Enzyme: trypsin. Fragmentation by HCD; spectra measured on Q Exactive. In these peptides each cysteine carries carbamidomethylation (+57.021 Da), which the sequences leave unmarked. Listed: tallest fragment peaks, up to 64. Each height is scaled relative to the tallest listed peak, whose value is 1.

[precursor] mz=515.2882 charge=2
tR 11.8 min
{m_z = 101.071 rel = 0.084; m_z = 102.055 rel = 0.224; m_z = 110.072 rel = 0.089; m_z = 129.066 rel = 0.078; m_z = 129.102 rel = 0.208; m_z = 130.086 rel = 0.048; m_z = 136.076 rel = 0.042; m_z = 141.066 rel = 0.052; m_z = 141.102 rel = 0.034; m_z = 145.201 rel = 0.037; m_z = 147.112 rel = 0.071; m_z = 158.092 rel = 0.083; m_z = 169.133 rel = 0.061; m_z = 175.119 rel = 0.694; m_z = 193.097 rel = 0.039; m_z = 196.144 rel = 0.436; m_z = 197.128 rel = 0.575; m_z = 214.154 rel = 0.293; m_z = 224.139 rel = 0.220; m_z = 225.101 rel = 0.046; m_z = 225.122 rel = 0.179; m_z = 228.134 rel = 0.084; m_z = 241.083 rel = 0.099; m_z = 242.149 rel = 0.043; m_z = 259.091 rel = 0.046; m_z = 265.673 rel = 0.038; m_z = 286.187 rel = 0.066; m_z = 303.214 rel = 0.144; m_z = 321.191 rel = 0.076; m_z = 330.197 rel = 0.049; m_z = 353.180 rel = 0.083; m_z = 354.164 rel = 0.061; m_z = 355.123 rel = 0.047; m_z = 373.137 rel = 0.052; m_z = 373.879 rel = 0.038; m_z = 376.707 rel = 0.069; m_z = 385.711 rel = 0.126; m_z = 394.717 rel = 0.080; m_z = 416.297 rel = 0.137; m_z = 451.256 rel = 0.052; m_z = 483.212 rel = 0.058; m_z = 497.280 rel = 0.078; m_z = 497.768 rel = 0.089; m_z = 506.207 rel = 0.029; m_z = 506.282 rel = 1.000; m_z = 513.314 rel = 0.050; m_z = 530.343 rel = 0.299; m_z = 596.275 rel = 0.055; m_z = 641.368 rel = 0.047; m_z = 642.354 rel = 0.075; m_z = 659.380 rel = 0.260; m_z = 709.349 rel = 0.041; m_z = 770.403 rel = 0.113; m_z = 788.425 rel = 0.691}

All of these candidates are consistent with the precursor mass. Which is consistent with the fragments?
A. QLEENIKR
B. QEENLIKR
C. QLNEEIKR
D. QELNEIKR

A; QLEENIKR. Matched b and y ion counts: 11 for A, 4 for B, 7 for C and 6 for D.

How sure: 0.99
Fragment matches: 175.12 is y1; 303.21 is y2; 416.30 is y3; 530.34 is y4; 265.67 is y4²⁺; 659.38 is y5; 330.20 is y5²⁺; 788.43 is y6; 394.72 is y6²⁺; 451.26 is y7²⁺; 242.15 is b2; 158.09 is y1-NH3; 286.19 is y2-NH3; 513.31 is y4-NH3; 641.37 is y5-H2O; 642.35 is y5-NH3; 321.19 is y5-H2O²⁺; 770.40 is y6-H2O; 385.71 is y6-H2O²⁺; 224.14 is b2-H2O; 225.12 is b2-NH3; 353.18 is b3-H2O; 354.16 is b3-NH3; 483.21 is b4-NH3; 596.28 is b5-H2O; 709.35 is b6-H2O; 101.07 is a1; 214.15 is a2; 506.28 is prec-H2O²⁺; 228.13 is NI internal; 241.08 is EE-H2O internal; 259.09 is EE internal; 355.12 is EEN-H2O internal; 373.14 is EEN internal; 102.06 is imm(E)